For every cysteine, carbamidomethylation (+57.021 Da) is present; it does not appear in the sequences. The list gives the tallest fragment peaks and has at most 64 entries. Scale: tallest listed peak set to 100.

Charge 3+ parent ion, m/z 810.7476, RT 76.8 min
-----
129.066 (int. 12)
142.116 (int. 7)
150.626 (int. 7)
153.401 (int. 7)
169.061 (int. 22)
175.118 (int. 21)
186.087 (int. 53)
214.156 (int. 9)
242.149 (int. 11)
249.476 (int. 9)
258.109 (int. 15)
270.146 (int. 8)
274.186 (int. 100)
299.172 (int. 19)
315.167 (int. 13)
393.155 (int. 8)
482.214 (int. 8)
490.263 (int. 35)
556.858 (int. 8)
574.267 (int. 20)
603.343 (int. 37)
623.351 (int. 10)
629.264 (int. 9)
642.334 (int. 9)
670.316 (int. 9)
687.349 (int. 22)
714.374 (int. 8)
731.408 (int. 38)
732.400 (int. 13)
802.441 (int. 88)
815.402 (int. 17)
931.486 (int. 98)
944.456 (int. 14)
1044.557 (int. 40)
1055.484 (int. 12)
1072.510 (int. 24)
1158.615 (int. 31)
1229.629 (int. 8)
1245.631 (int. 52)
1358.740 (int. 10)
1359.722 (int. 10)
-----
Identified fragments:
y1: 175.12
y2: 274.19
y4: 490.26
y5: 603.34
y6: 731.41
y7: 802.44
y8: 931.49
y9: 1044.56
y10: 1158.62
y11: 1245.63
y12: 1358.74
b2: 186.09
b3: 299.17
b5: 574.27
b6: 687.35
b7: 815.40
b8: 944.46
b9: 1072.51
y6-NH3: 714.37
b2-NH3: 169.06
b6-CH4SO: 623.35
b6-NH3: 670.32
b9-NH3: 1055.48
internal-QL-CO: 214.16
internal-QL: 242.15
internal-QE: 258.11
internal-ISN: 315.17
Sequences that fit:
1) GQLQM(+15.99)IQEQISNLEAQITDVR [near certain]
Modified residues: oxidation on M5
Formula: C101H172N30O37S
Theoretical neutral mass: 2429.2220 Da
Explained intensity: 87%
Cleavages seen: 17 of 20
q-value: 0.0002
Organism: Homo sapiens
Neutral mass: 2429.221 Da
Termini: one end was not made by the enzyme
Residues whose order the peaks leave open: G1-Q2, Q4-M5, T18-D19

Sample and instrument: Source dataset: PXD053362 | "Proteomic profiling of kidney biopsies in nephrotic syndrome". The sample was taken from Homo sapiens. The sample: material: laser-microdissected kidney biopsy tissue (FFPE); clinical group: idiopathic nephrotic syndrome. The peptides come from proteins digested with trypsin. Which instrument and fragmentation? Orbitrap Exploris 480 and HCD.